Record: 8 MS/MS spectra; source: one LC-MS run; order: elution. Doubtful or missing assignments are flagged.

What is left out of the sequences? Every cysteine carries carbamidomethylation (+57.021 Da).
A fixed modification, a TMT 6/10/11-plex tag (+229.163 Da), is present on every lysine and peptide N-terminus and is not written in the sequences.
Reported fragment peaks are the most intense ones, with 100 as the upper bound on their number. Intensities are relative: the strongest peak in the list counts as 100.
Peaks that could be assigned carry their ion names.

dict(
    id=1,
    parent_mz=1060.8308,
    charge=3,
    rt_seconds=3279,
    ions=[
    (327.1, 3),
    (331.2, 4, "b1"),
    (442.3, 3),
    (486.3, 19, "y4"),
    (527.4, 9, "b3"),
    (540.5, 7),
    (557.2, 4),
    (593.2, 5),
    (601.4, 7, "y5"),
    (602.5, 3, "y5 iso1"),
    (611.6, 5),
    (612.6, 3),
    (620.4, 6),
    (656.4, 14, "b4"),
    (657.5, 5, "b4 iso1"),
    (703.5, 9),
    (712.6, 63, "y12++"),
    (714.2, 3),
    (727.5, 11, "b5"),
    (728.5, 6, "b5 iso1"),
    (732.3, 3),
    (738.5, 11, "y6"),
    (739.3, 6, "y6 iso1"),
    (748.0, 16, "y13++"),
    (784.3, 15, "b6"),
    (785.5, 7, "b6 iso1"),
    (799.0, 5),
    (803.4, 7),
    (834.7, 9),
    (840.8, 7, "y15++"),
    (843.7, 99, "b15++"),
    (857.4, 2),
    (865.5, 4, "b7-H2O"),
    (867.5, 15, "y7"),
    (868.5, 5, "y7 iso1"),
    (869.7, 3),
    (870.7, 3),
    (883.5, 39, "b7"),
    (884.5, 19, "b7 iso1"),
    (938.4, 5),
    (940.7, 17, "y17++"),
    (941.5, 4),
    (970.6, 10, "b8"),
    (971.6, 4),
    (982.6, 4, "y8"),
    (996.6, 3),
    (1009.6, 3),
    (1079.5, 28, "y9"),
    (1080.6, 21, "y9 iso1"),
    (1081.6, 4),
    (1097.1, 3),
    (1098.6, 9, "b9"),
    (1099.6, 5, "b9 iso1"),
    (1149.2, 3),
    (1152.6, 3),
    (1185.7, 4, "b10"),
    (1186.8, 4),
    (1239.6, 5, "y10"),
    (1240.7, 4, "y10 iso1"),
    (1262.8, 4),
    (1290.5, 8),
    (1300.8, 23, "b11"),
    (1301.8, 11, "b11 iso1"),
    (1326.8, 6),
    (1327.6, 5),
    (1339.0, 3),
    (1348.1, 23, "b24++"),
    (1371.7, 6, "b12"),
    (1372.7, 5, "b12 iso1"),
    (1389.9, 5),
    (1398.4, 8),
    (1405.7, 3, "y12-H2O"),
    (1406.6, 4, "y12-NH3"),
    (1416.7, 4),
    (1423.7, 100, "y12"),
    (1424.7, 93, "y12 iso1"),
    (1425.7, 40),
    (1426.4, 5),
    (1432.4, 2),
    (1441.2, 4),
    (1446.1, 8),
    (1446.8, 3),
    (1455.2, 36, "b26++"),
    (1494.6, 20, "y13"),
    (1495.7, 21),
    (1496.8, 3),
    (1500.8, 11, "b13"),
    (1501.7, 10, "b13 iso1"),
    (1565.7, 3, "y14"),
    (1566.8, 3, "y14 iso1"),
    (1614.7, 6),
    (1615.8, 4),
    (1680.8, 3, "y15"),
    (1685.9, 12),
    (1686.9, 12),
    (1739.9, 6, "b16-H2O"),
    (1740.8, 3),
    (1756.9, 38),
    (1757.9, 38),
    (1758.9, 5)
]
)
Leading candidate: TPVEAGVSQSDAEN[Deamidated]AAPSCPDEHDTLPR
Conf.: fairly high, 90%
Modifications: deamidation on N14
Elemental formula: C128[13C]4H207N36[15N]O52S
Calculated mass: 3179.4516 Da
Protein match: Zinc finger protein 335 (ZNF335, Q9H4Z2)
Position in protein: 409-436

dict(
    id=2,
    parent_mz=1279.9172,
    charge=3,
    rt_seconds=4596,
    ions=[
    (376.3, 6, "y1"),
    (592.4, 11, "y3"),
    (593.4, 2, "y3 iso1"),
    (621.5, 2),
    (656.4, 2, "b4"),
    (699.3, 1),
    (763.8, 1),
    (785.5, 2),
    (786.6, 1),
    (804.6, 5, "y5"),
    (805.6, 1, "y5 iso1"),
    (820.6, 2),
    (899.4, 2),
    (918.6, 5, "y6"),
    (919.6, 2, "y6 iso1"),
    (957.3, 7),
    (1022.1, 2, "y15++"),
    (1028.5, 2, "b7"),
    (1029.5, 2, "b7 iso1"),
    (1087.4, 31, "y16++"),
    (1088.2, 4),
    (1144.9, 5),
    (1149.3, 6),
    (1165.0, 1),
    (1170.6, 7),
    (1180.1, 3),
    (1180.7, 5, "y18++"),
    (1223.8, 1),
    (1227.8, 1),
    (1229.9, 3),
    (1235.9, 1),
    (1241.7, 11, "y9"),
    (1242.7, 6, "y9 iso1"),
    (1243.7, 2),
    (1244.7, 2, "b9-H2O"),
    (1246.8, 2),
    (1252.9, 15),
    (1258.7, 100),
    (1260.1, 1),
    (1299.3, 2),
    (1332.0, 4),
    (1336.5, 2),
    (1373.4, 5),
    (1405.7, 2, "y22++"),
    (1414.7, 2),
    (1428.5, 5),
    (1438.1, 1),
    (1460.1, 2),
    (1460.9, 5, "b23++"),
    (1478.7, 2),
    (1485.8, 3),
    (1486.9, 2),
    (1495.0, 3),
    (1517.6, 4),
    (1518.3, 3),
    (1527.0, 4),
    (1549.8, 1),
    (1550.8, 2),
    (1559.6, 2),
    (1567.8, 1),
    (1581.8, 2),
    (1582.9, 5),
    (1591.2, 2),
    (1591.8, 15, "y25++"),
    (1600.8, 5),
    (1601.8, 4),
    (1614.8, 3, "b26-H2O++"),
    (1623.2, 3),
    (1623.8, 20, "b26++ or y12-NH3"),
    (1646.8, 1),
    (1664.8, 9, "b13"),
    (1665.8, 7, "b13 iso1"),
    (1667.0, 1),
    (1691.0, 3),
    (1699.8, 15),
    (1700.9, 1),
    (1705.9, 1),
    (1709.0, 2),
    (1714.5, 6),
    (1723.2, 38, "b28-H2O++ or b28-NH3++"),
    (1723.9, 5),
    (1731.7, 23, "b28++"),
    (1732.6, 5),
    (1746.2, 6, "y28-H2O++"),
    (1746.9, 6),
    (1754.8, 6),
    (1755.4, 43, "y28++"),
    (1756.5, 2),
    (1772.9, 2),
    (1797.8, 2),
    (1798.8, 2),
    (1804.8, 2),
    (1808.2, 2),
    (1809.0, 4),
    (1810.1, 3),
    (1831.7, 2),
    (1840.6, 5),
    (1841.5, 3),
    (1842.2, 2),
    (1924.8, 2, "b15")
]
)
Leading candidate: VPTEENEM[Oxidation]SSEADMECLN[Deamidated]QRPPENPDTDK
Conf.: low, 40%
Not ruled out: VPTEENEM[Oxidation]SSEADMECLNQRPPENPDTDK picked at isotope +1 (very low, 35%); VPTEENEM[Oxidation]SSEADMECLNQ[Deamidated]RPPENPDTDK (very low, 10%)
Either deamidation, or the instrument picked a heavier isotope.
Protein match: Heat shock protein 105 kDa (HSPH1, Q92598)
Position in protein: 501-529

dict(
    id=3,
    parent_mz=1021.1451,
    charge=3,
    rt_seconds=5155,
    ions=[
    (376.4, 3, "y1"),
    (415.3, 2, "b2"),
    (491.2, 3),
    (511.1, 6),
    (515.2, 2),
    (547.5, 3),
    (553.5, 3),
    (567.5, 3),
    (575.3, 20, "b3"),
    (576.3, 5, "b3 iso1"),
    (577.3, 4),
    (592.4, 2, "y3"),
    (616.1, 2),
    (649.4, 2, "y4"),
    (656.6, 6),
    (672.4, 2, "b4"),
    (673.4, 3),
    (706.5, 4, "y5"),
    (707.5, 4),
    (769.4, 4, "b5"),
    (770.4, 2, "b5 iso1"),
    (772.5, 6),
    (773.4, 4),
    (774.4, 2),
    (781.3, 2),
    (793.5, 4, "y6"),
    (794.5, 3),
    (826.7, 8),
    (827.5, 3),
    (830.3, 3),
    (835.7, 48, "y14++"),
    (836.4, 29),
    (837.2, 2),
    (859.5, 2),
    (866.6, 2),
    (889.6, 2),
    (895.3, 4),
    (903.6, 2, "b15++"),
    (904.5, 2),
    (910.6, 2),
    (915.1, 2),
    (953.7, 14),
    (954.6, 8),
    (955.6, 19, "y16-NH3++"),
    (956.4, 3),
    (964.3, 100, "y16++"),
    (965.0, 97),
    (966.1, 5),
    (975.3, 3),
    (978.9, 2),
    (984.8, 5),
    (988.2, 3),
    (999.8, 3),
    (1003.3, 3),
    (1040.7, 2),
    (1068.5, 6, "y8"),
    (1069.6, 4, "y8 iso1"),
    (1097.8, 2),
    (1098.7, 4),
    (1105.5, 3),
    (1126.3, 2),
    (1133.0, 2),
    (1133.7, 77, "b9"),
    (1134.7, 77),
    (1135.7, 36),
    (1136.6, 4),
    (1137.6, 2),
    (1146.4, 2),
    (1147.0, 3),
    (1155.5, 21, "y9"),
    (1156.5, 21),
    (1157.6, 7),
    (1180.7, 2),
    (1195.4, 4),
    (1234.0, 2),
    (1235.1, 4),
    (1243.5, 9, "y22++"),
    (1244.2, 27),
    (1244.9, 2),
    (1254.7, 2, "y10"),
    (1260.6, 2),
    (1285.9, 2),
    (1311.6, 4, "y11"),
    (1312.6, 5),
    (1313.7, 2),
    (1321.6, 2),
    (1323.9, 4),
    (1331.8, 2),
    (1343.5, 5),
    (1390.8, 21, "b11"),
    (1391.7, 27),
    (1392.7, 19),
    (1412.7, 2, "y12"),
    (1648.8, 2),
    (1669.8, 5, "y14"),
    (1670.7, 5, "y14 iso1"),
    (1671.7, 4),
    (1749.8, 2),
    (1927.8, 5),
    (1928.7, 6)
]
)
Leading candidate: GQCPPPPGLPCPCTGVSDCSGGTDK picked at isotope +2
Conf.: high, 99%
Modifications: only the fixed ones
Elemental formula: C120[13C]8H205N33[15N]2O43S4
Calculated mass: 3058.4022 Da
Protein match: CD320 antigen (CD320, Q9NPF0)
Position in protein: 98-122

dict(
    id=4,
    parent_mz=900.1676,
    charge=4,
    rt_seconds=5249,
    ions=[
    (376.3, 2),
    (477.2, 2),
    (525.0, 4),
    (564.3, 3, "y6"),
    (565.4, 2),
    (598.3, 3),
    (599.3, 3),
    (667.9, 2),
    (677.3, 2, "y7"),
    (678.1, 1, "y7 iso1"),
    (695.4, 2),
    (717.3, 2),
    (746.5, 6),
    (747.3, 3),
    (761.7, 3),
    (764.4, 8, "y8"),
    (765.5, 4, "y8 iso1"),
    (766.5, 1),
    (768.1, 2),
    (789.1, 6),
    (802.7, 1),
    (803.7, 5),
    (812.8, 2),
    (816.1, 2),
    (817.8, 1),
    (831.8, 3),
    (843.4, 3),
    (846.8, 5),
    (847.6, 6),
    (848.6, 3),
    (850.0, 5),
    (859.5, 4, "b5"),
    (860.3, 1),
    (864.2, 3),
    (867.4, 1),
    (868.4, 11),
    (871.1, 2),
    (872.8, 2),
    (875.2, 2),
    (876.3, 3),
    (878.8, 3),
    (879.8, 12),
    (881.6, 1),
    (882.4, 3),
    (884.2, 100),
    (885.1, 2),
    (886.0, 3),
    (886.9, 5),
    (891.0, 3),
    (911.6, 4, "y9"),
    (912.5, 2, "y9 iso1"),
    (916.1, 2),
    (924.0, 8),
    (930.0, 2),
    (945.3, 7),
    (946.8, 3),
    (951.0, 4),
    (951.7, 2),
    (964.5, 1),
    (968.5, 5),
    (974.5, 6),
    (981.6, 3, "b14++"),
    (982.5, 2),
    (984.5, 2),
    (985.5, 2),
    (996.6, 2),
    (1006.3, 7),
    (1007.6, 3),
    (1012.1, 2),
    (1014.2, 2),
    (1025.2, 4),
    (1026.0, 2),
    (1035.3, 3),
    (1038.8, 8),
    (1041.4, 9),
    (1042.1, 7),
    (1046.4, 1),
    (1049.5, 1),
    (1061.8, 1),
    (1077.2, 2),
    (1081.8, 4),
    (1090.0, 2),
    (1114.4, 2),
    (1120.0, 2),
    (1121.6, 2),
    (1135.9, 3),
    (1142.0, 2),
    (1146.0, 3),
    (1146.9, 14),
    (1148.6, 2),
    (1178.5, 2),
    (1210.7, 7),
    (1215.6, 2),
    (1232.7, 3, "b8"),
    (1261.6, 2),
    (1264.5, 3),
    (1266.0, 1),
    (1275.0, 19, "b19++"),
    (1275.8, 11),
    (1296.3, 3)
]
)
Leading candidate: EEEELFPESERPEMLSEQEHM[Oxidation]SISGSSAR picked at isotope +2
Conf.: high, 98%
Modifications: oxidation on M21
Elemental formula: C146[13C]4H236N39[15N]O58S2
Calculated mass: 3594.6293 Da
Protein match: Poly(U)-binding-splicing factor PUF60 (PUF60, Q9UHX1)
Position in protein: 420-448

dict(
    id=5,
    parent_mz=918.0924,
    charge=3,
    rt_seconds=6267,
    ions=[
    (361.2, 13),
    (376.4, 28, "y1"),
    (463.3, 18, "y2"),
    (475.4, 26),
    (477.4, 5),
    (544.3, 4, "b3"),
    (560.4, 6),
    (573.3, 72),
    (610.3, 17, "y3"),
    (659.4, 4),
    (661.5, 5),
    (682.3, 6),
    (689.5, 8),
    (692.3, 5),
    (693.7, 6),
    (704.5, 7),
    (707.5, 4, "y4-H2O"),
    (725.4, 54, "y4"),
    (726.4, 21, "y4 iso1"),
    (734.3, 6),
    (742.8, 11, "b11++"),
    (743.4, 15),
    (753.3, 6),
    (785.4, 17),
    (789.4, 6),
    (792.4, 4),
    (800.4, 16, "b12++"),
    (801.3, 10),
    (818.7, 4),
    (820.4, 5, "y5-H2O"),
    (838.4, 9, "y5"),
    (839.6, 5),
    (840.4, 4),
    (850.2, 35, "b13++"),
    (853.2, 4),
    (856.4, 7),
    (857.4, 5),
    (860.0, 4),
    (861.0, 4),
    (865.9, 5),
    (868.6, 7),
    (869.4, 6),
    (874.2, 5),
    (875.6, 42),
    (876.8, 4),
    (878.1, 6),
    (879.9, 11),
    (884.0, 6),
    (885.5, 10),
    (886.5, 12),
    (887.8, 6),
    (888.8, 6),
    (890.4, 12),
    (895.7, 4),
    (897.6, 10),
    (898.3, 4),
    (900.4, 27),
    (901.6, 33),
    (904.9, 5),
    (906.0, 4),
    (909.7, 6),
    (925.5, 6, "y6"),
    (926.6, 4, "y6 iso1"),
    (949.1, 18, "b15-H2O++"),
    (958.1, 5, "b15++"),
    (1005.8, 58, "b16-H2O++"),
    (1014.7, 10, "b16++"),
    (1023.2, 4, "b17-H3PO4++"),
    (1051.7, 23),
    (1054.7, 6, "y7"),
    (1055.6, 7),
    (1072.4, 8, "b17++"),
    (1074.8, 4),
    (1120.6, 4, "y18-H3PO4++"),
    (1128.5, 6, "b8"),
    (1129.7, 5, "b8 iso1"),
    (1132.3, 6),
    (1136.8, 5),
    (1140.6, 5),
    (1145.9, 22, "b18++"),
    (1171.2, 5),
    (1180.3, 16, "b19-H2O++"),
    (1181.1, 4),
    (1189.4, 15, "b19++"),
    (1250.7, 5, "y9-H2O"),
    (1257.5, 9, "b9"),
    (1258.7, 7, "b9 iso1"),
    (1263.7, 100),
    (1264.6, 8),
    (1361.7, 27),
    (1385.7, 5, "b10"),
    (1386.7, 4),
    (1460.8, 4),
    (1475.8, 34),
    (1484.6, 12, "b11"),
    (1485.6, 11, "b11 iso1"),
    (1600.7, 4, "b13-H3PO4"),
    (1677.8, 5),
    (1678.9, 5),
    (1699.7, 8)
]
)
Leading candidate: GQES[Phospho]SSDQEQVDVESIDFSK
Conf.: low, 40%
Not ruled out: GQESS[Phospho]SDQEQVDVESIDFSK (very low, 30%); GQESSS[Phospho]DQEQVDVESIDFSK (very low, 20%)
These differ only in where the modification sits.
Protein match: Chromosome alignment-maintaining phosphoprotein 1 (CHAMP1, Q96JM3)
Position in protein: 648-667

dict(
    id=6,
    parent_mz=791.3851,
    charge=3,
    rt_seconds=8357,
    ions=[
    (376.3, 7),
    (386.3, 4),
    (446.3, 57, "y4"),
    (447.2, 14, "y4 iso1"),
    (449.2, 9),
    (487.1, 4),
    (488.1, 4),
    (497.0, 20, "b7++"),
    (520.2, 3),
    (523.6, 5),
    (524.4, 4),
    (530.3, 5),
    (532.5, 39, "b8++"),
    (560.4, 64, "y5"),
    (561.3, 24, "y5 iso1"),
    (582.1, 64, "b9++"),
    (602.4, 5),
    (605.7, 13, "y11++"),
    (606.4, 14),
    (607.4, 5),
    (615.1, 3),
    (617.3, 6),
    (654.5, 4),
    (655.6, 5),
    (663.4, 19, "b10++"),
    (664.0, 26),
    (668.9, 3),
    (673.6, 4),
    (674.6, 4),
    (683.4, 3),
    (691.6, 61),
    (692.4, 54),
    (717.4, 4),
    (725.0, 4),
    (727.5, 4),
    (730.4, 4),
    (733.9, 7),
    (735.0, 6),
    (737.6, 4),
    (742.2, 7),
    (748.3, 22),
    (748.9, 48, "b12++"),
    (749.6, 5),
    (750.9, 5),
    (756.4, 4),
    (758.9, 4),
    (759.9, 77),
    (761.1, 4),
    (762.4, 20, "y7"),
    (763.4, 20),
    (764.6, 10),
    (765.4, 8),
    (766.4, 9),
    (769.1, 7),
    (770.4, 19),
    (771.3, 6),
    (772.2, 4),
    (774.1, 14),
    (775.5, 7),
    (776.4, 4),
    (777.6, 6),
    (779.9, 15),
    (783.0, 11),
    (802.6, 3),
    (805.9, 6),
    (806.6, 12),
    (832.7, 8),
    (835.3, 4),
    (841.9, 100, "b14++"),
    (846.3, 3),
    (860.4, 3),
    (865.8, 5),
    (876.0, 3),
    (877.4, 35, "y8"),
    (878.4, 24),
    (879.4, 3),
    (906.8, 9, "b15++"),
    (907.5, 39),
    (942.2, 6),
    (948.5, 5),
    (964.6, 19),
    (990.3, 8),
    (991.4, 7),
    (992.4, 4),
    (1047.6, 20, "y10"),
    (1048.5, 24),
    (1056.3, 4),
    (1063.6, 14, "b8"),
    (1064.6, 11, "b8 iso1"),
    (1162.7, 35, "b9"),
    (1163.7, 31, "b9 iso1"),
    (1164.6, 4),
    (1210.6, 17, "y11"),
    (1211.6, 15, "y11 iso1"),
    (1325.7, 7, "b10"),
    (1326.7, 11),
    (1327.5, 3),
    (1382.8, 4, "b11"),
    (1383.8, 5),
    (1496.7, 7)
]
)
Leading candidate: ETFGVN[Deamidated]NAVYGIDAMNPSSR
Conf.: medium, 80%
Not ruled out: ETFGVNN[Deamidated]AVYGIDAMNPSSR (very low, 15%)
These differ only in where the modification sits.
Protein match: Eukaryotic translation initiation factor 3 subunit J (EIF3J, O75822)
Position in protein: 134-153

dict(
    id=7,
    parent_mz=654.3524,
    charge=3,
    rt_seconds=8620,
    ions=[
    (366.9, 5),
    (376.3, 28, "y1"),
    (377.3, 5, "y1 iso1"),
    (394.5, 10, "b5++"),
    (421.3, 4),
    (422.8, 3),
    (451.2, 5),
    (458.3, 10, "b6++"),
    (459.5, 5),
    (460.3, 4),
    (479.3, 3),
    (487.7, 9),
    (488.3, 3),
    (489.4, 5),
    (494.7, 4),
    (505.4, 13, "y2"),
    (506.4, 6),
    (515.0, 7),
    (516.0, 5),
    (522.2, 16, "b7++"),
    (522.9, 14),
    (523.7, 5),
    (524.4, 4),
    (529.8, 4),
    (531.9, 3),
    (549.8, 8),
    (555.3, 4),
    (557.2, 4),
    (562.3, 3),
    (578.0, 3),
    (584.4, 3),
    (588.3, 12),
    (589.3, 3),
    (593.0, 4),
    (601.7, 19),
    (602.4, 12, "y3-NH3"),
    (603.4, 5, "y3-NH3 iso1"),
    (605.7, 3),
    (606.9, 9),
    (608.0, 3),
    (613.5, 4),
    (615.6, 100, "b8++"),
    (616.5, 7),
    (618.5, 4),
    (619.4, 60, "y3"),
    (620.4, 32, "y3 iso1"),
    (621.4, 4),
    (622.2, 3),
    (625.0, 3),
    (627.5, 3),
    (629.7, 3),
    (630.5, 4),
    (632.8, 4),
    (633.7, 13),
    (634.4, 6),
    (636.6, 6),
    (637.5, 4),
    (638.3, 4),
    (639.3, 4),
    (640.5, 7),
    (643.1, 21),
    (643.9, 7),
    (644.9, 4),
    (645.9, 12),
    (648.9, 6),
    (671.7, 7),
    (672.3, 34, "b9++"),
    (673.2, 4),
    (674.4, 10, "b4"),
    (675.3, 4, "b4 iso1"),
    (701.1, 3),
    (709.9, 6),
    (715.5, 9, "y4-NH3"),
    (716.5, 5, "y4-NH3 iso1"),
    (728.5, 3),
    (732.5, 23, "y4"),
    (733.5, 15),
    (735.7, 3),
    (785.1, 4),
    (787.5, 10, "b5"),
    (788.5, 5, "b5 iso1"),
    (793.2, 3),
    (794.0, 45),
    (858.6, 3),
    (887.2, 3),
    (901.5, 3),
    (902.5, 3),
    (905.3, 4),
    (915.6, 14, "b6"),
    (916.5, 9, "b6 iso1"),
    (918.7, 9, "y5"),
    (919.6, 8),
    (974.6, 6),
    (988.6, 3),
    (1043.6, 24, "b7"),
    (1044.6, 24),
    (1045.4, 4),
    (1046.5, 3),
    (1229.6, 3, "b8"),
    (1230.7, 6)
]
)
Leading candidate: EAN[Deamidated]ELQQWINEK
Conf.: fairly high, 85%
Not ruled out: EANELQ[Deamidated]QWINEK (very low, 10%)
These differ only in where the modification sits.
Modifications: deamidation on N3
Elemental formula: C81[13C]8H139N19[15N]2O28
Calculated mass: 1960.0308 Da
Protein match: Spectrin alpha chain, non-erythrocytic 1 (SPTAN1, Q13813)
Position in protein: 1099-1110

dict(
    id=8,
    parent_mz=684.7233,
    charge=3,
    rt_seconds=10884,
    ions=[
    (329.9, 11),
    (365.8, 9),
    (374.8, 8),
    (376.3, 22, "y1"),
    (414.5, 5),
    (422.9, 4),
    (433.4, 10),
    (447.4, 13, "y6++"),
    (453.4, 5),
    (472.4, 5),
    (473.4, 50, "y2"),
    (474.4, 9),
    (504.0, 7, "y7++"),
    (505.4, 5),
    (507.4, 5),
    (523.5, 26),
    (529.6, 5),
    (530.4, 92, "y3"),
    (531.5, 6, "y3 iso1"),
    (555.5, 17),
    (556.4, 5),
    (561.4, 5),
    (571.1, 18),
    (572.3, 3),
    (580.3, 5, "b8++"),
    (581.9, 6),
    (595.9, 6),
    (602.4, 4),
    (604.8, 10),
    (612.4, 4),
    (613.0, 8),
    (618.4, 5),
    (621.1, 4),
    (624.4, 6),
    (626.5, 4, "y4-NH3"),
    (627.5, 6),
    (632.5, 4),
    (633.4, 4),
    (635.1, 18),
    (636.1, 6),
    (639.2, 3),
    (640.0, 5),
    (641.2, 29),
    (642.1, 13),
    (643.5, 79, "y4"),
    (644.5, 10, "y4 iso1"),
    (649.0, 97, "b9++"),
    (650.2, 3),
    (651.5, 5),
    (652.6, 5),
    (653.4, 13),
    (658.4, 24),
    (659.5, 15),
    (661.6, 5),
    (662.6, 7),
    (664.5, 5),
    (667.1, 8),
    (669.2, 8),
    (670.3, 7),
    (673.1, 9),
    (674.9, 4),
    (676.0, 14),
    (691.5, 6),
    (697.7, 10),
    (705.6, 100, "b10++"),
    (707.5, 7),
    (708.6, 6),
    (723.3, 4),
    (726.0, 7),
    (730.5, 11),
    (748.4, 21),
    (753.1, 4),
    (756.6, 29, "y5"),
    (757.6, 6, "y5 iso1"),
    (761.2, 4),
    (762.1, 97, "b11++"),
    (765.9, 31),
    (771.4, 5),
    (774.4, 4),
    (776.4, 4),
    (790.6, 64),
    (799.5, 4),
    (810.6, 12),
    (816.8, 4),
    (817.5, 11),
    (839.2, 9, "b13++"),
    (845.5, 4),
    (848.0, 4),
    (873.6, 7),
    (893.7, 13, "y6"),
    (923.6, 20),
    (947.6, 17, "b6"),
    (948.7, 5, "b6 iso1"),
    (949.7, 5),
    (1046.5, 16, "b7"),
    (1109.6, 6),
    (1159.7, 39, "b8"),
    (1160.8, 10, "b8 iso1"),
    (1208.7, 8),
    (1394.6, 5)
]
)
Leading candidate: N[Deamidated]EVDMQVLHLLGPK
Conf.: medium, 75%
Not ruled out: NEVDMQ[Deamidated]VLHLLGPK (very low, 20%)
These differ only in where the modification sits.
Protein match: Glutamine--tRNA ligase (QARS1, P47897)
Position in protein: 167-180

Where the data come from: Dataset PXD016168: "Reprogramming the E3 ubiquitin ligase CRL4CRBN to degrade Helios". The sample was obtained from Homo sapiens. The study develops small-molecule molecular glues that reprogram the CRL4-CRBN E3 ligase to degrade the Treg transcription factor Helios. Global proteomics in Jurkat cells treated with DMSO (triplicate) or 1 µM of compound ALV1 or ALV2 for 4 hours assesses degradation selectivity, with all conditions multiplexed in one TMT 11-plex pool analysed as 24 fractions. Experimental condition: run type: fraction series; strain: Jurkat; material: cells; health: T-cell acute lymphoblastic leukemia cell line; time: 4 hours; tmt channels: vehicle (DMSO) x3, ALV1 1 µM, ALV2 1 µM; fraction: 23. Proteins were digested with trypsin. Run on Orbitrap Fusion Lumos, fragmented with CID. Fragment masses are of low resolution, good to about 0.5 m/z.